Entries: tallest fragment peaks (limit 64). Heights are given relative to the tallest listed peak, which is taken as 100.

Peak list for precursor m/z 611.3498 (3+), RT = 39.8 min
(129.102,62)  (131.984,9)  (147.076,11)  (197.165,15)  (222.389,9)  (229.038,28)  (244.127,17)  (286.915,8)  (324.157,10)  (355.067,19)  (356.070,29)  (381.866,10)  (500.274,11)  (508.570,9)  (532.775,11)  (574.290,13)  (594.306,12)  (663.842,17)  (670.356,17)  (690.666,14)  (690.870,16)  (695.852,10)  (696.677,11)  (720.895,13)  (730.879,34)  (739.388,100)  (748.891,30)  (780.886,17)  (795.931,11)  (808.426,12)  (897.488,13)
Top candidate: KILPPEKEGGLPRQVGN - 90%
Modifications: none
Formula: C81H138N24O24
Calculated mass: 1831.0316 Da
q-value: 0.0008
Order not shown by the fragments: K1-I2, P4-E8, G9-L11, P12-N17
Fragment assignments: int. PPE 324.157, y(6) 670.356, y(14)-NH3²⁺ 730.879, y(14)²⁺ 739.388, y(15)²⁺ 795.931, y(9) 897.488

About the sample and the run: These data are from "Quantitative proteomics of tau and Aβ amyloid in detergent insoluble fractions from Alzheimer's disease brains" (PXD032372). The sample was taken from Homo sapiens. Experimental condition: material: frontal cortex; clinical group: Alzheimer's disease. Peptides were generated by digestion with Lys-N. Instrument used: Orbitrap Eclipse. Fragmentation used: HCD.